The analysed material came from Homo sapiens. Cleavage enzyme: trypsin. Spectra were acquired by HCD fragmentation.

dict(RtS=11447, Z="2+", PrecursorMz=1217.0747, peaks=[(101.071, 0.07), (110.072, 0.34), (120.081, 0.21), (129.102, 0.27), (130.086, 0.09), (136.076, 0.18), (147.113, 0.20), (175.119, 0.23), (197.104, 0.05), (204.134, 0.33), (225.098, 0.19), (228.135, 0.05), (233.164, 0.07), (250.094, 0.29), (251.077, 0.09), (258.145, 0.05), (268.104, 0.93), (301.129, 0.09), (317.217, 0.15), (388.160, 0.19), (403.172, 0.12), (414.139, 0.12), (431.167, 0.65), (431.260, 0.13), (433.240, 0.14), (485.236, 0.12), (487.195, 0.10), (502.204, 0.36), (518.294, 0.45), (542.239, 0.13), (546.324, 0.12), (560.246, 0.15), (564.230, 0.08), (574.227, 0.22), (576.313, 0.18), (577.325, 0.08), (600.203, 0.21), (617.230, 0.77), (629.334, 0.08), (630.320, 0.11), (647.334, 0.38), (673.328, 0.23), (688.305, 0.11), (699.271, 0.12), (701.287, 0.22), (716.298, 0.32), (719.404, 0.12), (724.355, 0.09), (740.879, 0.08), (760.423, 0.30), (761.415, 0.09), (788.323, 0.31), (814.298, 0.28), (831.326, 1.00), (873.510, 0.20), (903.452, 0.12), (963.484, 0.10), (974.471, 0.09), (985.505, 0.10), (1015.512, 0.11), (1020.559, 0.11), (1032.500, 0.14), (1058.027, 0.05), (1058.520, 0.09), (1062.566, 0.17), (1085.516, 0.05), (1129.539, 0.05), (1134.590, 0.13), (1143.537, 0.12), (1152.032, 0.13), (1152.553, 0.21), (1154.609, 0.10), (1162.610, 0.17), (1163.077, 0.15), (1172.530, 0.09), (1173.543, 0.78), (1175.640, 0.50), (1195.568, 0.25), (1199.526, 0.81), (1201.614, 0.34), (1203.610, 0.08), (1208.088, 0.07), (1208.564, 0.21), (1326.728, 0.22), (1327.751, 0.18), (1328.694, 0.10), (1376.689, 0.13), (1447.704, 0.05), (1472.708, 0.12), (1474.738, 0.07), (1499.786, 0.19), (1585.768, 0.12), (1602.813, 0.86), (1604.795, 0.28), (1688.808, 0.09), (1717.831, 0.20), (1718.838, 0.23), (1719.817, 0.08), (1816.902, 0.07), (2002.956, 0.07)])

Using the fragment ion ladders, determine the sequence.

The precursor is at m/z 1217.0747, its charge is 2+, and its neutral mass is 2432.135 Da.

The y series is read from the C-terminus and starts from water plus a proton (19.018):
y1 147.113: +128.095 = K
y2 204.134: +57.021 = G
y3 317.217: +113.083 = L/I
y4 431.260: +114.043 = N
y5 518.294: +87.034 = S
y6 647.334: +129.040 = E
y7 760.423: +113.089 = L/I
y8 873.510: +113.087 = L/I
y9 1020.559: +147.049 = F
y? 1602.813: +582.254 = unidentified residues
y? 1717.831: +115.018 = D
y? 1816.902: +99.071 = V
y? 2002.956: +186.054 = perhaps A + D, or E + G (order unknown)
MH+ exceeds the last y ion by 430.19, corresponding to unidentified residues

b series, N-terminal residue first, counted from a proton (1.007):
b? 268.104: +267.097 = unidentified residues
b? 431.167: +163.063 = Y
b? 502.204: +71.037 = A
b? 617.230: +115.026 = D
b? 716.298: +99.068 = V
b? 831.326: +115.028 = D

Sequence with mass gaps: <267.097>YADVD<582.254>FLLESNLGK. L is written for L/I.

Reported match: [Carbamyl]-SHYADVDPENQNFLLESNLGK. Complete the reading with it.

The gap of 267.097 is [Carbamyl]-SH, calculated 267.097.
The gap of 582.254 is PENQN, calculated 582.240.
The peptide's calculated mass is 2432.124 Da.

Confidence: 99%
Assigned peaks:
* 101.071 = immonium Q
* 110.072 = immonium H
* 120.081 = immonium F
* 129.102 = y1-H2O
* 130.086 = y1-NH3
* 136.076 = immonium Y
* 147.113 = y1
* 204.134 = y2
* 228.135 = int(NL)
* 250.094 = b2-H2O
* 268.104 = b2
* 301.129 = int(HY)
* 317.217 = y3
* 403.172 = a3
* 431.167 = b3
* 431.260 = y4
* 487.195 = int(HYAD)
* 502.204 = b4
* 518.294 = y5
* 617.230 = b5
* 647.334 = y6
* 688.305 = a6
* 716.298 = b6
* 760.423 = y7
* 831.326 = b7
* 873.510 = y8
* 1020.559 = y9
* 1143.537 = y20-NH3++
* 1208.564 = precursor-NH3++
* 1585.768 = y14-NH3
* 1602.813 = y14
* 1717.831 = y15
* 1718.838 = y15 iso1
* 1816.902 = y16
* 2002.956 = y18